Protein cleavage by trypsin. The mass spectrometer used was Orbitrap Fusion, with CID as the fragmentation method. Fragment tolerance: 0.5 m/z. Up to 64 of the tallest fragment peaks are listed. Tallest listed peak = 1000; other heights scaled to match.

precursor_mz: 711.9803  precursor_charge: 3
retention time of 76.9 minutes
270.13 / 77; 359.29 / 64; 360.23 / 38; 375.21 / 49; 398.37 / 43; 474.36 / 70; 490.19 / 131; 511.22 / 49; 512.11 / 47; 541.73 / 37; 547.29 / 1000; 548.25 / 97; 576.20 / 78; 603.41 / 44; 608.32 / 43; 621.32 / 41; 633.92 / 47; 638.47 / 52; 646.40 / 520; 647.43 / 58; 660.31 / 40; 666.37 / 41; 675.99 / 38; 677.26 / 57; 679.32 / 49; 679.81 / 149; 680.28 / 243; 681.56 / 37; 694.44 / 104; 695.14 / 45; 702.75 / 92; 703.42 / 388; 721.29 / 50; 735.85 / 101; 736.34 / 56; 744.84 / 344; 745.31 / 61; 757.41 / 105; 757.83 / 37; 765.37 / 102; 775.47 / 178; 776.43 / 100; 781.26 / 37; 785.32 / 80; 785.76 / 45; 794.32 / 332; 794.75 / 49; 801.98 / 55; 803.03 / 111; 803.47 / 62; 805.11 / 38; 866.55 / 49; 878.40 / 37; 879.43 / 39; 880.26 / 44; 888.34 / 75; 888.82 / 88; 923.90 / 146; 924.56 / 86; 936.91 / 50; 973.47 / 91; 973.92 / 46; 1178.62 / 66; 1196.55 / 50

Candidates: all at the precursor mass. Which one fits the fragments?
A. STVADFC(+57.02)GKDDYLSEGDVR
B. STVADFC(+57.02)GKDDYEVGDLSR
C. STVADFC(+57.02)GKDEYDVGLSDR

Best fit: B
The matched b and y ions number 14 for A, 21 for B and 17 for C.

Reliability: near certain, 99%
Ion assignments: 270.13 [b3-18]; 359.29 [b4]; 375.21 [y3]; 474.36 [b5]; 490.19 [y4]; 547.29 [y5]; 548.25 [y5 isotope]; 621.32 [b6]; 646.40 [y6]; 647.43 [y6 isotope]; 680.28 [b12^2]; 735.85 [b13-18^2]; 744.84 [b13^2]; 757.41 [y13^2 or y7-18]; 775.47 [y7]; 776.43 [y7 isotope]; 781.26 [b7]; 794.32 [b14^2]; 888.82 [y15^2]; 923.90 [y16^2]; 936.91 [b17^2]; 973.47 [y17^2]; 1196.55 [b11]